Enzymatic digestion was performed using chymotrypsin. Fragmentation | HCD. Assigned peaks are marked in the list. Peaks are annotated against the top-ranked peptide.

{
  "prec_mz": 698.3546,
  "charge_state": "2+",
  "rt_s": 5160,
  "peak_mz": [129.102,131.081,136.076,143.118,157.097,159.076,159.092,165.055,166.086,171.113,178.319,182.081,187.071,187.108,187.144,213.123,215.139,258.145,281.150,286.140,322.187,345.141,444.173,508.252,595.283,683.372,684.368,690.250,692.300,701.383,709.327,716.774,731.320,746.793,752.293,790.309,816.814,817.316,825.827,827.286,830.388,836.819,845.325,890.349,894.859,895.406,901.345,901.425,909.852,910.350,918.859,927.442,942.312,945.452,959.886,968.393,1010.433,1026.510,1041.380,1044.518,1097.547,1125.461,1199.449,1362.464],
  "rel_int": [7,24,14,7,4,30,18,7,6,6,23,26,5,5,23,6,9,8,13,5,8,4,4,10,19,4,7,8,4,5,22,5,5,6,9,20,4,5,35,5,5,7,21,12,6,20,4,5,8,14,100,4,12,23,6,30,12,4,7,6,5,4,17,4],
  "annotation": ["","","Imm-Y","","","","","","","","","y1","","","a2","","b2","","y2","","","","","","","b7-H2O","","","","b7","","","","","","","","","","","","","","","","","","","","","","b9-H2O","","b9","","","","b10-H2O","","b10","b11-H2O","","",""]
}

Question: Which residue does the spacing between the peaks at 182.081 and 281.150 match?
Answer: A residue mass of 99.068, that of valine (V), matches the observed gap of 99.069.

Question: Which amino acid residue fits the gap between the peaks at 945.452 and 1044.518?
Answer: Measured gap 99.066 versus residue mass 99.068: a match to valine (V).

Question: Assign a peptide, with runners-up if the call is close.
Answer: TISSLQAEDVAVY 99%

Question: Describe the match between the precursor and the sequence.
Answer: Calculated m/z: 698.3537; error: +1.2 ppm.

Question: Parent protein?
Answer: Immunoglobulin kappa variable 4-1 (IGKV4-1, P06312), residues 100 to 112.